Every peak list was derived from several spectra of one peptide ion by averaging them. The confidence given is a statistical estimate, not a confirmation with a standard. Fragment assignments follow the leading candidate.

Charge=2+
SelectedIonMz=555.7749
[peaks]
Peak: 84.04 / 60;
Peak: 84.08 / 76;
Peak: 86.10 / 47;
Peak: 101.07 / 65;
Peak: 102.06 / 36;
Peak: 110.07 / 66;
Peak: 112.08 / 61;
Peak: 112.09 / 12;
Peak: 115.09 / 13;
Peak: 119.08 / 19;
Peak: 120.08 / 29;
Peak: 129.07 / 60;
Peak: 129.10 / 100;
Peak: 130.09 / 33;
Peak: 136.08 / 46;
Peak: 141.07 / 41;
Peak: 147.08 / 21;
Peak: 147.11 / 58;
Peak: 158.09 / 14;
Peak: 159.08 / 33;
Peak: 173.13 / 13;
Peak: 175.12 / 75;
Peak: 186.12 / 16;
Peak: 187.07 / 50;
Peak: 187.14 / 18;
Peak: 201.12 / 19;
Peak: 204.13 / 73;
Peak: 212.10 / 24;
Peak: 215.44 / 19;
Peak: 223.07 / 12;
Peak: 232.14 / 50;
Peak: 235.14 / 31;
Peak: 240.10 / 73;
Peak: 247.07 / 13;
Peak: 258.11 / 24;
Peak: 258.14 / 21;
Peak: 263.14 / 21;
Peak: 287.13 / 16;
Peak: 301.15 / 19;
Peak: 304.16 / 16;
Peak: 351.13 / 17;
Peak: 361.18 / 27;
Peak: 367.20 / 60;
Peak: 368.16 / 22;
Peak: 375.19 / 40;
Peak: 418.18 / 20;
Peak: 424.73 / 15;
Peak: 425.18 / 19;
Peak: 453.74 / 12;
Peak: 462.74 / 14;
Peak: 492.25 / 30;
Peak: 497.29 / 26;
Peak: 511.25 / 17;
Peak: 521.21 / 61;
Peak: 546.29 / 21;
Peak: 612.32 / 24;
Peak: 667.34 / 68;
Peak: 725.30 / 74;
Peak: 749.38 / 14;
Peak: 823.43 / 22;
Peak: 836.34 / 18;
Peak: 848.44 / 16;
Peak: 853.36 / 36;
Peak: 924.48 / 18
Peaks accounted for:
- immonium K-NH3, 84.08
- y1-H2O, 129.10
- y1-NH3, 130.09
- immonium Y, 136.08
- y1, 147.11
- a2, 159.08
- y2-H2O, 186.12
- b2, 187.07
- y2, 204.13
- internal SNV, 301.15
- y3, 367.20
- y8-H2O++, 453.74
- y8++, 462.74
- y9-H2O++, 511.25
- y6, 667.34
- y7, 823.43
- y8, 924.48
Potential peptides:
1. ADTK(+27.99)SNVYGK, very likely
Chemical formula: C47H75N13O18
Share of listed intensity explained: 33%
Organism: Escherichia coli
Order not shown by the fragments: A1-D2, S5-V7

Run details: Source organism: Escherichia coli. Fragmentation was done with HCD.